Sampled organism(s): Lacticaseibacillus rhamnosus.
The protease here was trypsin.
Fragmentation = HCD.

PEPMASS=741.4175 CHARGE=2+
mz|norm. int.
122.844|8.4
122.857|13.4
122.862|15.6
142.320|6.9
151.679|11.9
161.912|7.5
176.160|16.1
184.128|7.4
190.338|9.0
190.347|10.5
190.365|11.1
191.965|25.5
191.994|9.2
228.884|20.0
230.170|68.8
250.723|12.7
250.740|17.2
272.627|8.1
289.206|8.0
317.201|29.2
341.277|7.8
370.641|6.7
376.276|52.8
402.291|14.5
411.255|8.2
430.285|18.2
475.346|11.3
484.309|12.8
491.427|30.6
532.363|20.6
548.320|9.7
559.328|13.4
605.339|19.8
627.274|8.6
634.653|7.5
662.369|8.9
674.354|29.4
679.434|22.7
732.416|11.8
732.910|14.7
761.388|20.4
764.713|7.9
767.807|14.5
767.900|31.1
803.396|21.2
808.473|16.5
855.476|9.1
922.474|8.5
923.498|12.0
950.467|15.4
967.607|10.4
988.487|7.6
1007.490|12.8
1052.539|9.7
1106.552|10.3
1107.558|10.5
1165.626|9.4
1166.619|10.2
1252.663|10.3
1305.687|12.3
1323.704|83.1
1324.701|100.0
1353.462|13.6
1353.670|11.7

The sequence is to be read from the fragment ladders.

The precursor appears at m/z 741.4175 with charge 2+; its neutral mass is 1480.820 Da.

y fragments, read from the C-terminus, starting with one water and one proton (19.018):
y1 376.276: +357.258 = K(+229.16)
y2 475.346: +99.070 = V
y3 532.363: +57.017 = G
y4 679.434: +147.071 = F
y5 808.473: +129.039 = E
y6 923.498: +115.025 = D
y7 1052.539: +129.041 = E
y8 1165.626: +113.087 = L/I
The whole peptide (MH+) lies 316.20 above the last y ion, matching S with the terminal +229.16

b ladder from the N-terminus, baseline proton = 1.007:
b1 317.201: +316.194 = S with the terminal +229.16
b2 430.285: +113.084 = L/I
b3 559.328: +129.043 = E
b4 674.354: +115.026 = D
b5 803.396: +129.042 = E
b6 950.467: +147.071 = F
b7 1007.490: +57.023 = G
b8 1106.552: +99.062 = V
From the last b ion to the whole peptide (MH+, less water): 357.27 = K(+229.16)

We match the spectrum to [+229.1629]-SIEDEFGVK[+229.1629], calculated mass 1480.818 Da. The mass differences alone cannot distinguish L from I.

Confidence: very strong, 99%
Identified fragments:
230.170: whole tag
289.206: a1+
317.201: b1+
376.276: y1+
402.291: a2+
430.285: b2+
475.346: y2+
532.363: y3+
559.328: b3+
674.354: b4+
679.434: y4+
732.416: p-H2O++
732.910: p-NH3++
803.396: b5+
808.473: y5+
922.474: a6+
923.498: y6+
950.467: b6+
1007.490: b7+
1052.539: y7+
1106.552: b8+
1107.558: b8+ iso1
1165.626: y8+